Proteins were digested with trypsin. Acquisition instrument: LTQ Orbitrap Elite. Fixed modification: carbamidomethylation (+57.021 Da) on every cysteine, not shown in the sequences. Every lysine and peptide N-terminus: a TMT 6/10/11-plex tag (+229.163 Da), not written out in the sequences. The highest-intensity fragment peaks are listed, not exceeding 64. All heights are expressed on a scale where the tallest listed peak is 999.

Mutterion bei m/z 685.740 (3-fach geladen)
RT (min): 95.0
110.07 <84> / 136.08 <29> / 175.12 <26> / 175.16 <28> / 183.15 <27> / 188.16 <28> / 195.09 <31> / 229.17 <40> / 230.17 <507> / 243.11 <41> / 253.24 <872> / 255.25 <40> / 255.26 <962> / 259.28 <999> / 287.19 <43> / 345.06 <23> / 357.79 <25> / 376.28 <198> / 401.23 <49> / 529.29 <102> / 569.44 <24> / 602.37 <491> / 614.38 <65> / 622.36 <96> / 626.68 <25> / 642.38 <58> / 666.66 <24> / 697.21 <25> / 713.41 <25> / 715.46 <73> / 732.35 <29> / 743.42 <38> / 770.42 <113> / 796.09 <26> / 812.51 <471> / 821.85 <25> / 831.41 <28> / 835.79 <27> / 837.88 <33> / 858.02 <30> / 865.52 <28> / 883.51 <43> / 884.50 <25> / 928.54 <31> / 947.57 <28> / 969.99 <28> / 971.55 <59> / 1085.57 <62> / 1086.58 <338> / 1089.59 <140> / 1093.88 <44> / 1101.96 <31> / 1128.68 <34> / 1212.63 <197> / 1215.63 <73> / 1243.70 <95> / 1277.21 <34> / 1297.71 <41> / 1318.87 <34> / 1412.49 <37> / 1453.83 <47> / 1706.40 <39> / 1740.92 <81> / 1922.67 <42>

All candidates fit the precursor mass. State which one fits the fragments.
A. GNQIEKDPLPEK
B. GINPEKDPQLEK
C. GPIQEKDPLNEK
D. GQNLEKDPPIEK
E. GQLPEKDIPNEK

Best fit: A

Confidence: 0.99
Peak identities: 376.28 is y1; 602.37 is y3; 715.46 is y4; 812.51 is y5; 287.19 is b1; 401.23 is b2; 529.29 is b3; 642.38 is b4; 1128.68 is b6; 1243.70 is b7; 622.36 is b7^2; 1453.83 is b9; 614.38 is a4; 230.17 is cleaved tag